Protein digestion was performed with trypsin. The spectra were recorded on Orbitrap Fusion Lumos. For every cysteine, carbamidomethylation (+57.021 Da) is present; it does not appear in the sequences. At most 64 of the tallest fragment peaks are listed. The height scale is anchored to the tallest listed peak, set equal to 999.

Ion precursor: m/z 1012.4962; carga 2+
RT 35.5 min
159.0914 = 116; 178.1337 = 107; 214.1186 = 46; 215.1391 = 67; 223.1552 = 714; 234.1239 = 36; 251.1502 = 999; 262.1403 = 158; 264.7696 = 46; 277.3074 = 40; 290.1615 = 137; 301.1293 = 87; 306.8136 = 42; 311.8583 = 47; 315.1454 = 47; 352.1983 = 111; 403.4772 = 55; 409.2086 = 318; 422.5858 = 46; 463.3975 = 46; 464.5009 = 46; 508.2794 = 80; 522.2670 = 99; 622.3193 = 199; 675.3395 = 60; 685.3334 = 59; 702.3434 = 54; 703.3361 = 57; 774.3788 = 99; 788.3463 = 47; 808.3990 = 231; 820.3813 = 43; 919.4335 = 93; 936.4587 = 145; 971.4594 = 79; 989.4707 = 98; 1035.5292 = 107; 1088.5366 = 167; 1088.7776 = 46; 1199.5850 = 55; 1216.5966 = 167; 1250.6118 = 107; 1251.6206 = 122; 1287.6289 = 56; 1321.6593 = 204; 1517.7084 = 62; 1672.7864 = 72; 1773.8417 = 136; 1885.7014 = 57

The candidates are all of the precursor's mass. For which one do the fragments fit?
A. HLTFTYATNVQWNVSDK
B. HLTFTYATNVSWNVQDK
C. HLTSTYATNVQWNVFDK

Option C: HLTSTYATNVQWNVFDK.

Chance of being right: 99%
Fragment assignments: 251.1502 is b2, 223.1552 is a2, 409.2086 is y3, 808.3990 is y6, 1321.6593 is y11, 622.3193 is y5, 1088.5366 is b10, 1216.5966 is b11, 262.1403 is y2, 936.4587 is y7, 1773.8417 is y15, 1251.6206 is y10 isotope, 159.0914 is W immonium, 352.1983 is b3, 1250.6118 is y10, 1035.5292 is y8, 774.3788 is b7, 522.2670 is b5-H2O, 989.4707 is b9, 919.4335 is y7-NH3, 301.1293 is internal WN, 508.2794 is y4, 971.4594 is b9-H2O, 1672.7864 is y14, 215.1391 is internal LT, 685.3334 is b6-H2O, 703.3361 is b6, 315.1454 is internal QW, 214.1186 is internal NV